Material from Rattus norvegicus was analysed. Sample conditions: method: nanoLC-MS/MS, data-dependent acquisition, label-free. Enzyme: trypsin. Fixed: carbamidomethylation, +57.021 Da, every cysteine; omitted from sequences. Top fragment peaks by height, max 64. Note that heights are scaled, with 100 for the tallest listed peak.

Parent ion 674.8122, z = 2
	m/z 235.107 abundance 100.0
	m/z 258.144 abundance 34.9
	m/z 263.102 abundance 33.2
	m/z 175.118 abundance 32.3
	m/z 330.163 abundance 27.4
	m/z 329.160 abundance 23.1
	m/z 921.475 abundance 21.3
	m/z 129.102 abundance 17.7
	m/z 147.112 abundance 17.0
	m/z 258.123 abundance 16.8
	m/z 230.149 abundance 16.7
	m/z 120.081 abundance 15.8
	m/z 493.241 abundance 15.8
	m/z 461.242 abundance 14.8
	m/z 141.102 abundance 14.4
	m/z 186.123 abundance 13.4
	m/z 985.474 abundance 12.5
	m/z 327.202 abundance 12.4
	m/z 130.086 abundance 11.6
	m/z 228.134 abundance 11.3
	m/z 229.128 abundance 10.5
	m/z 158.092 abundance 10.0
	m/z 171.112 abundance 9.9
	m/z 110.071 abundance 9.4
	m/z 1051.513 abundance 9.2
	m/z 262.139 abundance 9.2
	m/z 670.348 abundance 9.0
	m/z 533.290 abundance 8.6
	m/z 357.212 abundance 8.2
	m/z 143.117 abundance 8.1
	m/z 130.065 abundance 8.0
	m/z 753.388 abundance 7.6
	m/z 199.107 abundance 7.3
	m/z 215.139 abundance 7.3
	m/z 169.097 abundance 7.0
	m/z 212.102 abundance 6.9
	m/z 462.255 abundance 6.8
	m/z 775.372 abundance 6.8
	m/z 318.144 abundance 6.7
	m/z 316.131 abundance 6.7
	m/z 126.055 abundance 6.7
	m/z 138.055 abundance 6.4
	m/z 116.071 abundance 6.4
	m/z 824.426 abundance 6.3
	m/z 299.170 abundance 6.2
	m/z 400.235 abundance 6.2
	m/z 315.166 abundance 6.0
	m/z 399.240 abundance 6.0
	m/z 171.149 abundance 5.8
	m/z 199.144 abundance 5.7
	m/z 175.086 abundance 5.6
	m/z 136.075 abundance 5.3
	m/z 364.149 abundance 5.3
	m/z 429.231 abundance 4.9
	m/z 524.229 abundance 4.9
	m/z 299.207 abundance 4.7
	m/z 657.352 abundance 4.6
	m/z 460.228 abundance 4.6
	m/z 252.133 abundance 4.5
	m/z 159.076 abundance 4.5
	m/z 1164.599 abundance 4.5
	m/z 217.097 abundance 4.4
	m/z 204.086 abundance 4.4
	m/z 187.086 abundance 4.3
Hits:
* DFTPAM[+15.9949]HASLDK - 0.99
Modifications: oxidation on M6 | Calculated mass: 1347.6129 Da | Precursor error: -2.3 ppm | Share of listed intensity explained: 45% | Bond coverage: 7 of 11 | Precursor neutral mass: 1347.610 Da | Residues the ladder does not order: D1-F2, P4-M6, S9-L10
Matched peaks:
- H immonium, 110.071
- F immonium, 120.081
- y(1)-H2O, 129.102
- y(1)-NH3, 130.086
- y(1), 147.112
- a(2), 235.107
- y(2), 262.139
- b(2), 263.102
- PAM[+15.9949] internal, 316.131
- y(3)-H2O, 357.212
- b(3), 364.149
- y(9)-CH4SO 2+, 461.242
- y(4), 462.255
- y(9) 2+, 493.241
- PAM[+15.9949]HA internal, 524.229
- y(5), 533.290
- y(6), 670.348
- y(7)-CH4SO, 753.388
- y(8)-CH4SO, 824.426
- y(9)-CH4SO, 921.475
- y(9), 985.474